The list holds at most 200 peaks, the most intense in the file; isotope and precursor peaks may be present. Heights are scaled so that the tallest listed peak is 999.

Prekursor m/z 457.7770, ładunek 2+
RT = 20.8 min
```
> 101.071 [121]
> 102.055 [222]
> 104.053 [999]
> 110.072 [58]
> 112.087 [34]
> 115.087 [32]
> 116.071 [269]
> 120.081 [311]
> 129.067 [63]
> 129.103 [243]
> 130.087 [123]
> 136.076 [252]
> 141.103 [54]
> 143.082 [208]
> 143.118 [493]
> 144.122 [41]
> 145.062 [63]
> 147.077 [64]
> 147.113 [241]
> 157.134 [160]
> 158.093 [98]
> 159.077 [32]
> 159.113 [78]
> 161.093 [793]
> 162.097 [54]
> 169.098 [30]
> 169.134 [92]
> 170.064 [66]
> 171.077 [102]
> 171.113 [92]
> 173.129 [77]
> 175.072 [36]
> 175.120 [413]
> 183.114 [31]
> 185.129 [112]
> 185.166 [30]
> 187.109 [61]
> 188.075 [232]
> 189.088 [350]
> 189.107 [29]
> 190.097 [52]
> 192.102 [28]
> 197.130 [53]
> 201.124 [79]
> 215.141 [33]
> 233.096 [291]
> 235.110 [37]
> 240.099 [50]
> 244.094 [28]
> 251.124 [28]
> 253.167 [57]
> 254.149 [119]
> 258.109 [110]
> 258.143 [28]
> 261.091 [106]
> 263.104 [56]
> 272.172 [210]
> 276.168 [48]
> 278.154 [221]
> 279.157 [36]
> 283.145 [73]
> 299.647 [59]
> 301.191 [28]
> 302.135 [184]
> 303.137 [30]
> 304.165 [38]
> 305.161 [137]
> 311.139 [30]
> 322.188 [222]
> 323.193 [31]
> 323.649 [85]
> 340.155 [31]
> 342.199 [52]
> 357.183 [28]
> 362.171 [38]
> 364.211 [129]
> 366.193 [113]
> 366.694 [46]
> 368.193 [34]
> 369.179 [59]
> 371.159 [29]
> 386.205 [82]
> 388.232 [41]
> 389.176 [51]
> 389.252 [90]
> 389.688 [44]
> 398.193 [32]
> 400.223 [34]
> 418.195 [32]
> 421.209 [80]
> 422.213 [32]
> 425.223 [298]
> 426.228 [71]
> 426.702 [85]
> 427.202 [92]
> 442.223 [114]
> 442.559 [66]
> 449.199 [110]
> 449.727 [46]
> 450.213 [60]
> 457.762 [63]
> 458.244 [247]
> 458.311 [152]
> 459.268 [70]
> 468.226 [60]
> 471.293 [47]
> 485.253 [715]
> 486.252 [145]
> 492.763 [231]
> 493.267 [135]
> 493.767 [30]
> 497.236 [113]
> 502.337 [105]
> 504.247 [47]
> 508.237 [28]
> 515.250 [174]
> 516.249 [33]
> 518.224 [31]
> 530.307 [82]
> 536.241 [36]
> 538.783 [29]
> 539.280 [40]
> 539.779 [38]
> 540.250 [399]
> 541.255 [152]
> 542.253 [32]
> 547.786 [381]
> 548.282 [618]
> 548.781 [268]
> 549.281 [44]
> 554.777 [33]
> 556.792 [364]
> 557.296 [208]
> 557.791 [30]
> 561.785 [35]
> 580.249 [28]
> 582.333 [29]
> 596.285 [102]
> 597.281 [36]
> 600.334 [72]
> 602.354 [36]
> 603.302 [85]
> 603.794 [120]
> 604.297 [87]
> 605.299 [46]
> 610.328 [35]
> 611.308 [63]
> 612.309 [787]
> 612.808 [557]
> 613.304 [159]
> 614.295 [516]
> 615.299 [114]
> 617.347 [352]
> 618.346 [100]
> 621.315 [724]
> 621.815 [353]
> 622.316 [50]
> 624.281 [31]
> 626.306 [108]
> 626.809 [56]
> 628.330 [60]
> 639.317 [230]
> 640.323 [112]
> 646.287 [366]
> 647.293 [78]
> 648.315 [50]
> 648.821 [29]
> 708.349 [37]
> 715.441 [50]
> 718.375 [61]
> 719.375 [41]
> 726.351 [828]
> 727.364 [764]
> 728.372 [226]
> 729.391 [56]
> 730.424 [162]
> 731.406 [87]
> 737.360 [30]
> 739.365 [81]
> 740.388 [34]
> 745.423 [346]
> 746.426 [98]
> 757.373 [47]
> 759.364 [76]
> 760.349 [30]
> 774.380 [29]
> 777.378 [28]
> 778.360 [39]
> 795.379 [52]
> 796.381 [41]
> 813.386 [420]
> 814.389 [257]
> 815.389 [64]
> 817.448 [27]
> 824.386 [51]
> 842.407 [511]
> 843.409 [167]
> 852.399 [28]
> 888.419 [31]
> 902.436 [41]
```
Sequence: ALLSAAVGGR (fairly confident)
Calculated monoisotopic mass: 913.5345 Da
Intensity explained: 4%
Cleavages seen: 4 of 9
Organism: Nitratidesulfovibrio vulgaris
Observed mass: 913.539 Da
Residues the ladder does not order: A1-L2, L3-S4, V7-G9
Matched peaks: y1+ (175.12); y8+ (730.42); a2+ (157.13); b2+ (185.13); y1-NH3+ (158.09); y6+ (530.31); y4+ (388.23); Imm-R-NH3 (112.09)

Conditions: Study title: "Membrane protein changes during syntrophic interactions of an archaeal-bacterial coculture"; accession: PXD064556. The study covers Nitratidesulfovibrio vulgaris str. Hildenborough and Methanococcus maripaludis S2. The enzyme used for digestion was trypsin. Instrument = Orbitrap Exploris 480; fragmentation = HCD.